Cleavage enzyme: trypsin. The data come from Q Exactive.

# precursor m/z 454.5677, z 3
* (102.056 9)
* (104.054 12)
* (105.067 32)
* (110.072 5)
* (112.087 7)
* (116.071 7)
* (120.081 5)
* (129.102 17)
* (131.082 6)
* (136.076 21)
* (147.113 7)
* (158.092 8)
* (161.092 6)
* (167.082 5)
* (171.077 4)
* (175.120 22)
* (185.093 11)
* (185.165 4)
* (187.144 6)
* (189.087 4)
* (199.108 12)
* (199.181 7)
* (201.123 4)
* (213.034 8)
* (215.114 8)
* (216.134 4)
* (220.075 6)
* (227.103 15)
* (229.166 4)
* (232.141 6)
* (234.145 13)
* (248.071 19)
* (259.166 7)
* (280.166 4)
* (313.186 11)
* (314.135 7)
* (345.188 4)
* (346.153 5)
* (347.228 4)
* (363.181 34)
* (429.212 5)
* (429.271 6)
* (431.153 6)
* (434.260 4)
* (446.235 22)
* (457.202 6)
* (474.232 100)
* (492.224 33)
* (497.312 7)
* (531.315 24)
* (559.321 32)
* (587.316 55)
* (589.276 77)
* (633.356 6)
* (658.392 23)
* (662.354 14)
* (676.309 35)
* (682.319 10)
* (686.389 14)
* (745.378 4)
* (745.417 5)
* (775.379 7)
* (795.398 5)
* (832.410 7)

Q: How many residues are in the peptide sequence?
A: 12 residues long.

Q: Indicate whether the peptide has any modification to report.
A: No.

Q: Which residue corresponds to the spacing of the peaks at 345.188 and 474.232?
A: Between the peaks lies a gap of 129.044, matching glutamate (E), for which the residue mass is 129.043.

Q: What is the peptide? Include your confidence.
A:
1. RTSEIVSPEMGR	almost certain, 99%

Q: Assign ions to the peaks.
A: 102.06 = immonium E, 104.05 = immonium M, 112.09 = immonium R-NH3, 158.09 = y1-NH3, 161.09 = internal TS-CO, 167.08 = internal SP-H2O, 171.08 = internal TS-H2O, 175.12 = y1, 185.09 = internal SP, 189.09 = internal TS, 199.11 = internal PE-CO, 215.11 = y2-NH3, 227.10 = internal PE, 232.14 = y2, 314.14 = internal SPE, 345.19 = b3, 346.15 = y3-NH3, 363.18 = y3, 446.24 = a4, 457.20 = b4-NH3, 474.23 = b4, 492.22 = y4, 559.32 = a5, 587.32 = b5, 589.28 = y5, 658.39 = a6, 676.31 = y6, 686.39 = b6, 775.38 = y7
Probable second peptide in the scan: SC[Carbamidomethyl]MPSISK, 2+, precursor 455.21. Ions: 147.11 = y1, 234.15 = y2, 248.07 = b2, 347.23 = y3, 434.26 = y4, 531.32 = y5, 662.35 = y6